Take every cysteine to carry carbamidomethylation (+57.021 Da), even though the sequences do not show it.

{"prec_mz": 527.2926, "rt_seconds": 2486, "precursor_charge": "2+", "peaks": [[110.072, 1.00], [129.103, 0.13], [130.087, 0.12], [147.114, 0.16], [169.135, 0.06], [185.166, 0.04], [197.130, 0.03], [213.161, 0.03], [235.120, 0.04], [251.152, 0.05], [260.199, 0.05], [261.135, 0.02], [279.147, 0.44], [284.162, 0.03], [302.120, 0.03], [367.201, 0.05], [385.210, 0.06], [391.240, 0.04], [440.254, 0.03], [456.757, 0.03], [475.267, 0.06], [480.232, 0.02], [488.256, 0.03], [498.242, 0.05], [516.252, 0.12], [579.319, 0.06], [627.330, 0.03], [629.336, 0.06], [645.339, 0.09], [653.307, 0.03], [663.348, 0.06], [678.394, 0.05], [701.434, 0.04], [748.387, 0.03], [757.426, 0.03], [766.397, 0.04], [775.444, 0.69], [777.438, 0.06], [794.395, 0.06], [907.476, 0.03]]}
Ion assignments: 147.114 [y1 +K] | 260.199 [y2 +I] | 391.240 [y3 +M] | 579.319 [y5 +ST] | 678.394 [y6 +V] | 775.444 [y7 +P] | 456.757 [y8^2+ +H] | 279.147 [b2 +[Acetyl]-VH] | 475.267 [b4 +PV] | 663.348 [b6 +ST] | 794.395 [b7 +M] | 907.476 [b8 +I] | 129.103 [y1-H2O] | 130.087 [y1-NH3] | 757.426 [y7-H2O] | 261.135 [b2-H2O] | 645.339 [b6-H2O] | 251.152 [a2] | 766.397 [a7] | 169.135 [internal-PV-CO] | 197.130 [internal-PV] | 235.120 [internal-HP] | 284.162 [internal-PVS] | 385.210 [internal-PVST] | 516.252 [internal-PVSTM] | 629.336 [internal-PVSTMI] | 110.072 [imm. H]
Putative peptide: [Acetyl]-VHPVSTMIK
Probability: 99%
Calculated monoisotopic mass: 1052.5689 Da
Source protein: L-lactate dehydrogenase A chain (LDHA, P00338)
Location: 270-278
Residues the ladder does not order: S5-T6

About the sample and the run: Biological source: Homo sapiens. The proteins had been digested by trypsin. MS/MS fragmentation: HCD.